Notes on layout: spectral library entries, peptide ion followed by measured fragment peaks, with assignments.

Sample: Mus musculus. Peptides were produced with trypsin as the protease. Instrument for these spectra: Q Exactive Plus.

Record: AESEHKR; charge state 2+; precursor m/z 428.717
66.541 <7>
73.047 <10>
91.058 <25>
98.984 <28>
102.055 <29> "immonium E"
155.081 <21>
167.055 <9>
173.092 <72> "a2"
175.009 <5>
175.119 <30> "y1"
201.087 <39> "b2"
208.953 <9>
303.213 <17> "y2"
328.679 <9> "y5²⁺"
341.017 <8>
359.027 <100>
369.124 <8>
440.271 <29> "y3"
569.313 <10> "y4"
656.347 <90> "y5"
Confidence: near certain, 99%

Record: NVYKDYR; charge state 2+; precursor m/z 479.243
69.071 <3>
70.029 <3>
70.066 <17>
72.081 <35> "immonium V"
84.045 <8>
84.081 <33> "immonium K-NH3"
86.072 <5>
86.097 <68>
87.056 <7> "a1"
87.080 <8>
88.040 <8> "immonium D"
100.076 <4>
101.071 <7>
102.055 <8>
104.053 <3>
110.072 <10>
112.087 <7> "immonium R-NH3"
115.087 <2>
116.071 <4>
120.081 <3>
127.087 <7>
129.066 <2>
129.102 <74>
130.086 <7>
131.118 <12>
133.043 <3>
134.027 <2>
136.076 <26> "immonium Y"
141.102 <10>
147.076 <3>
147.113 <13>
157.133 <9>
158.092 <4> "y1-NH3"
169.097 <16>
169.134 <3>
171.113 <2>
175.071 <2>
175.119 <28> "y1"
185.128 <5>
186.123 <93> "a2"
197.093 <2> "b2-NH3"
197.128 <3>
201.123 <3>
214.118 <25> "b2"
218.149 <2>
225.123 <6>
235.143 <4>
240.134 <4>
242.149 <8>
242.186 <3>
253.084 <5>
258.144 <7>
272.171 <3>
273.120 <3>
275.171 <3>
292.166 <7> "internal YK"
304.161 <3>
321.156 <4> "y2-NH3"
323.206 <3>
333.123 <2>
338.182 <100> "y2"
345.224 <4>
346.210 <3>
355.595 <3>
361.181 <5>
372.686 <8> "y5²⁺"
377.181 <5> "b3"
407.191 <7> "internal YKD"
408.238 <4>
413.221 <4>
415.230 <12>
422.219 <5> "y6²⁺"
423.239 <3>
427.214 <8>
434.665 <4>
453.209 <13> "y3"
470.730 <3> "precursor-NH3²⁺"
473.282 <3>
516.247 <5>
561.263 <3>
581.303 <22> "y4"
587.240 <5>
588.333 <4>
601.342 <7>
620.302 <7> "b5"
658.388 <6>
698.355 <2>
699.358 <5>
715.384 <28>
717.373 <18>
727.341 <3> "y5-NH3"
744.366 <62> "y5"
754.352 <3>
785.217 <2>
826.419 <5>
830.433 <4>
843.440 <6> "y6"
845.464 <3>
853.414 <2>
854.410 <3>
Confidence: near certain, 99%

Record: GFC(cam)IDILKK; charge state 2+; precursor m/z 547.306
84.045 <12>
84.081 <22> "immonium K-NH3"
86.097 <100> "immonium L/I"
87.056 <6>
88.040 <4> "immonium D"
101.071 <8>
102.055 <8>
104.053 <12>
110.072 <21>
112.087 <2>
120.081 <38> "immonium F"
124.087 <2>
128.107 <22>
129.066 <2>
129.102 <34> "y1-H2O"
130.086 <13> "y1-NH3"
133.043 <16> "immonium C(cam)"
136.076 <30>
143.118 <2>
147.112 <19> "y1"
155.082 <2>
155.118 <2>
156.080 <1>
157.133 <5>
159.091 <5>
166.061 <2>
169.133 <2>
171.076 <2>
171.112 <4>
173.129 <2>
175.119 <19>
177.102 <26> "a2"
183.113 <4>
183.149 <2>
186.088 <2>
187.107 <2>
195.186 <2>
197.128 <5>
199.143 <2>
199.180 <2>
201.123 <15>
202.082 <8>
205.097 <5> "b2"
211.143 <2>
215.139 <2>
216.098 <2>
217.137 <2>
218.096 <2>
226.118 <2>
228.171 <2>
229.118 <7>
230.079 <2>
234.144 <4>
241.189 <8>
242.185 <2>
244.166 <5>
246.090 <2>
246.127 <5>
251.151 <10>
251.174 <2>
257.196 <2> "y2-H2O"
274.120 <4>
275.206 <8> "y2"
288.202 <2>
290.130 <4>
291.134 <6>
293.111 <2>
315.131 <3>
319.128 <8>
342.202 <2> "internal IDI"
365.127 <7> "b3"
365.191 <6>
374.275 <2>
388.291 <3> "y3"
389.147 <7> "internal C(cam)ID"
445.262 <2> "y7²⁺"
448.171 <5>
468.241 <2>
478.191 <2>
496.234 <11>
501.377 <2> "y4"
502.232 <4> "internal C(cam)IDI"
585.272 <4>
589.330 <2>
609.318 <7>
616.401 <7> "y5"
661.367 <2>
694.338 <2>
702.412 <5>
720.385 <2>
729.488 <8> "y6"
730.482 <2>
747.396 <2>
778.425 <4>
797.417 <2>
823.406 <2>
824.411 <8>
889.510 <10> "y7"
890.524 <3>
930.515 <2>
Confidence: near certain, 99%

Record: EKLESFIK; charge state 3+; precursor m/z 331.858
69.071 <4>
70.066 <8>
72.081 <31>
74.061 <3> "y1²⁺"
84.045 <36> "immonium E-H2O"
84.081 <44> "immonium K-NH3"
86.097 <100> "immonium L/I"
97.065 <14>
98.984 <3>
99.044 <10>
101.060 <4>
101.108 <3> "immonium K"
102.055 <36> "a1"
104.053 <2>
109.065 <11>
110.072 <9>
111.081 <4>
113.060 <6>
114.092 <3>
115.075 <5>
120.081 <84> "immonium F"
121.101 <3>
123.081 <8>
125.060 <3>
127.039 <3>
128.107 <4>
129.102 <64> "y1-H2O"
130.050 <14>
130.065 <3>
130.086 <35> "y1-NH3"
136.076 <6>
137.096 <4>
139.075 <9>
139.086 <2>
147.113 <65> "y1"
151.075 <3>
153.091 <5>
155.070 <4>
157.086 <8>
163.115 <4>
167.071 <3>
167.107 <3>
169.086 <37>
171.076 <7>
172.075 <4>
175.120 <12>
177.103 <7>
183.101 <5>
185.080 <6>
193.122 <3>
197.165 <5>
201.075 <3>
201.125 <3>
204.136 <3> "y3²⁺"
207.113 <15> "internal SF-CO"
209.117 <7>
215.139 <3>
222.124 <11>
233.165 <14>
234.145 <3>
235.107 <10> "internal SF"
237.113 <4>
239.128 <3>
240.134 <25> "b2-H2O"
242.186 <5> "y2-H2O"
244.166 <3>
249.148 <3>
251.127 <4>
255.123 <6>
257.161 <3>
260.196 <35> "y2"
269.138 <3>
270.054 <3>
270.181 <4>
275.080 <4>
277.144 <4>
279.122 <5>
279.158 <4>
288.203 <4>
295.154 <3>
297.133 <10>
297.169 <7>
309.157 <3>
315.075 <4>
315.143 <4>
325.223 <5>
327.167 <3>
335.208 <21>
347.228 <3>
351.166 <6>
353.218 <35> "b3-H2O"
371.230 <3> "b3"
407.264 <14> "y3"
460.312 <3>
476.284 <3> "y4-H2O"
482.261 <4> "b4-H2O"
494.297 <14> "y4"
533.272 <3>
551.286 <3>
605.329 <5> "y5-H2O"
Confidence: near certain, 98%

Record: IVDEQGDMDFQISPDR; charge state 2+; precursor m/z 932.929
129.102 <46>
130.087 <12>
136.075 <37>
147.113 <14>
169.133 <10>
175.119 <48> "y1"
185.165 <37> "a2"
187.108 <13>
209.140 <19>
213.160 <26> "b2"
230.077 <100>
237.133 <10>
244.165 <18>
245.076 <20>
251.102 <11>
258.109 <12>
268.165 <12>
327.091 <10>
328.185 <33> "b3"
330.131 <10>
345.103 <87>
373.138 <10> "internal DEQ"
380.147 <31>
387.196 <48> "y3"
416.176 <12>
436.738 <10>
455.138 <11>
474.233 <84> "y4"
474.297 <11>
475.230 <15>
518.272 <11>
587.314 <17> "y5"
681.341 <17>
715.370 <15> "y6"
810.387 <11>
862.437 <15> "y7"
968.458 <18>
977.465 <13> "y8"
1039.490 <43>
1063.506 <18>
1108.499 <16> "y9"
1109.519 <12>
1110.530 <47>
1223.542 <12> "y10"
1280.564 <75> "y11"
1298.676 <38>
1306.653 <92>
1391.584 <14> "y12-NH3"
1408.635 <13> "y12"
1421.681 <39>
1652.699 <42> "y14"
Confidence: very likely, 90%